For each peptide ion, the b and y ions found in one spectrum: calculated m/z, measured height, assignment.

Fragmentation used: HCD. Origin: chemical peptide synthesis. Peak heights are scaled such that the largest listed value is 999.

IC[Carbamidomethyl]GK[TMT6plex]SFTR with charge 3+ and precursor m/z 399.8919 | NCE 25
175.119 50 y1
274.122 50 b2
276.167 10 y2
344.704 20 b4(2+)
423.235 10 y3
434.266 30 y5(2+)
462.777 759 y6(2+)
510.267 60 y4
542.792 999 y7(2+)

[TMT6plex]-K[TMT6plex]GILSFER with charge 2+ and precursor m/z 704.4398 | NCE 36
175.119 999 y1
304.162 60 y2
435.812 160 b4(2+)
451.230 50 y3
479.328 230 b5(2+)
538.262 90 y4
552.863 150 b6(2+)
587.428 210 b1
617.384 410 b7(2+)
644.450 70 b2
651.346 120 y5
757.534 140 b3
764.430 30 y6
821.452 280 y7
870.618 130 b4
957.650 110 b5
1104.718 110 b6
1233.761 679 b7

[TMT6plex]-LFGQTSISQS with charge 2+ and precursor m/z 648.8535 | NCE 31
106.050 31 y1
234.108 245 y2
321.140 285 y3
343.254 112 b1
434.225 31 y4
490.323 153 b2
547.344 112 b3
675.403 418 b4
776.450 357 b5
863.482 999 b6
976.567 581 b7
1063.599 326 b8

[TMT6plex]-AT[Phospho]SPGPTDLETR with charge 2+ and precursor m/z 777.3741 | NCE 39
175.119 490 y1
276.167 709 y2
301.207 470 b1
405.209 50 y3
518.293 999 y4
569.253 60 b3
633.320 60 y5
723.328 60 b5
831.421 90 y7
888.442 170 y8
985.495 559 y9
1072.527 310 y10

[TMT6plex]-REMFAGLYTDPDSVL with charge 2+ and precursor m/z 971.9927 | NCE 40
132.102 30 y1
231.170 80 y2
386.271 180 b1
433.229 30 y4
515.314 120 b2
517.786 589 b7(2+)
530.282 40 y5
599.318 340 b8(2+)
646.354 110 b3
649.842 90 b9(2+)
707.355 999 b10(2+)
793.423 120 b4
813.395 110 b12(2+)
864.460 130 b5
921.481 559 b6
1034.565 350 b7
1197.629 90 b8
1298.677 60 b9
1413.703 350 b10
1625.783 30 b12

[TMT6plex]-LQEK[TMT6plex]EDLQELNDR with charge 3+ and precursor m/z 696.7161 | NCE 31
175.119 380 y1
290.146 20 y2
343.254 100 b1
479.310 50 b4(2+)
517.273 120 y4
543.832 90 b5(2+)
600.355 30 b3
601.345 999 b6(2+)
646.315 50 y5
657.887 110 b7(2+)
721.916 210 b8(2+)
744.896 140 y10(2+)
774.374 20 y6
786.438 380 b9(2+)
809.418 50 y11(2+)
842.980 120 b10(2+)
873.447 120 y12(2+)
887.458 380 y7
900.001 70 b11(2+)
957.515 729 b12(2+)
1002.485 50 y8

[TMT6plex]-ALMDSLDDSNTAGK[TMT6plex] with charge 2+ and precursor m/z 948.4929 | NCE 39
301.207 999 b1
376.276 340 y1
414.291 709 b2
433.297 559 y2
504.334 340 y3
545.332 240 b3
605.382 190 y4
660.359 839 b4
719.425 120 y5
747.391 220 b5
806.457 340 y6
860.475 80 b6
921.484 180 y7
975.502 180 b7
1036.511 90 y8
1090.529 190 b8
1149.595 40 y9
1177.561 30 b9
1236.627 100 y10
1291.604 40 b10
1351.654 40 y11
1392.651 20 b11
1463.689 10 b12
1482.694 30 y12

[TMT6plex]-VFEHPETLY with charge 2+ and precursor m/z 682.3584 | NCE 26
182.081 10 y1
295.165 20 y2
329.239 30 b1
371.708 101 b4(2+)
396.213 30 y3
420.234 20 b5(2+)
476.307 20 b2
484.756 626 b6(2+)
535.279 999 b7(2+)
591.821 717 b8(2+)
605.350 192 b3
622.308 404 y5
742.409 969 b4
759.367 20 y6
968.504 81 b6
1035.478 10 y8
1069.552 10 b7

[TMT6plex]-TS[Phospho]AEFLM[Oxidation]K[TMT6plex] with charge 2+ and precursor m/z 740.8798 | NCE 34
331.218 629 b1
376.276 999 y1
498.216 260 b2
523.311 200 y2
569.253 90 b3
636.395 170 y3
698.296 340 b4
783.464 180 y4
845.364 200 b5
912.506 90 y5
958.448 120 b6
983.543 190 y6

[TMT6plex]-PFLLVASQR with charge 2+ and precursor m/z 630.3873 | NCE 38
175.119 829 y1
303.178 80 y2
327.223 40 b1
390.210 100 y3
461.247 200 y4
474.291 420 b2
560.315 220 y5
587.375 739 b3
673.399 350 y6
700.460 999 b4
786.483 250 y7
799.528 619 b5
870.565 330 b6
933.552 210 y8
957.597 140 b7